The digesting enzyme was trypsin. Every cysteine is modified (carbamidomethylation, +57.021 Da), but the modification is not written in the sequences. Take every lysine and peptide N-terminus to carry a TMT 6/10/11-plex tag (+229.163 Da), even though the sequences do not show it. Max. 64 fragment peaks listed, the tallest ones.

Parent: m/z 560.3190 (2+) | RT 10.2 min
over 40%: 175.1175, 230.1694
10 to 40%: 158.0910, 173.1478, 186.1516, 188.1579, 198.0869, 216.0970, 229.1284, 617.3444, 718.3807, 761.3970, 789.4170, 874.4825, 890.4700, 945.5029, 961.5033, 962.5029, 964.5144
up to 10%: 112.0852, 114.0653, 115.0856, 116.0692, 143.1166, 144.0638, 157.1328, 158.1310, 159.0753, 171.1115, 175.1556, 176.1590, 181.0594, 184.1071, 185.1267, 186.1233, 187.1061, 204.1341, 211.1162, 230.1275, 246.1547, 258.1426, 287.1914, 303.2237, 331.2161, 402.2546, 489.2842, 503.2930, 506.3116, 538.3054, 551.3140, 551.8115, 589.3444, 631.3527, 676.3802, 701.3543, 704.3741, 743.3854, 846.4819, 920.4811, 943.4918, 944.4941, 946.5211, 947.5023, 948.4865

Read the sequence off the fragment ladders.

Neutral mass 1118.623 Da (precursor m/z 560.3190, 2+).

Reading from the C-terminal end, the y series starts at water plus a proton (19.018):
y1 175.1175: +156.0997 = R
y2 246.1547: +71.0372 = A
y? 503.2930: +257.1383 = a gap that could be R + T
y? 631.3527: +128.0597 = Q
y? 718.3807: +87.0280 = S
y? 789.4170: +71.0363 = A
From the last y ion up to MH+: 330.21 = T with the terminal +229.16

The b ladder begins at 1.007 (a proton) and is read from the N-terminus:
b1 331.2161: +330.2088 = T with the terminal +229.16
b2 402.2546: +71.0385 = A
b3 489.2842: +87.0296 = S
b4 617.3444: +128.0602 = Q
b5 704.3741: +87.0297 = S
b6 761.3970: +57.0229 = G
b7 874.4825: +113.0855 = L/I
b8 945.5029: +71.0204 = A
The whole peptide (MH+ - H2O) lies 156.12 above the last b ion, matching R

So the match is TASQSGLAR, and its mass works out to 1118.625 Da. The steps do not tell L from I, so the letters chosen there are not shown by the ladders.

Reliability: firm
Labelled peaks:
m/z 175.1175: y1
m/z 246.1547: y2
m/z 503.2930: y5
m/z 631.3527: y6
m/z 718.3807: y7
m/z 789.4170: y8
m/z 331.2161: b1
m/z 402.2546: b2
m/z 489.2842: b3
m/z 617.3444: b4
m/z 704.3741: b5
m/z 761.3970: b6
m/z 874.4825: b7
m/z 945.5029: b8
m/z 158.0910: y1-NH3
m/z 229.1284: y2-NH3
m/z 701.3543: y7-NH3
m/z 743.3854: b6-H2O
m/z 303.2237: a1
m/z 589.3444: a4
m/z 676.3802: a5
m/z 846.4819: a7
m/z 551.3140: p-H2O^2
m/z 551.8115: p-NH3^2
m/z 143.1166: internal GL-CO
m/z 157.1328: internal LA-CO
m/z 159.0753: internal AS
m/z 171.1115: internal GL
m/z 185.1267: internal LA
m/z 198.0869: internal SQ-H2O
m/z 216.0970: internal SQ
m/z 258.1426: internal SGL
m/z 112.0852: R-NH3 immonium
m/z 230.1694: whole tag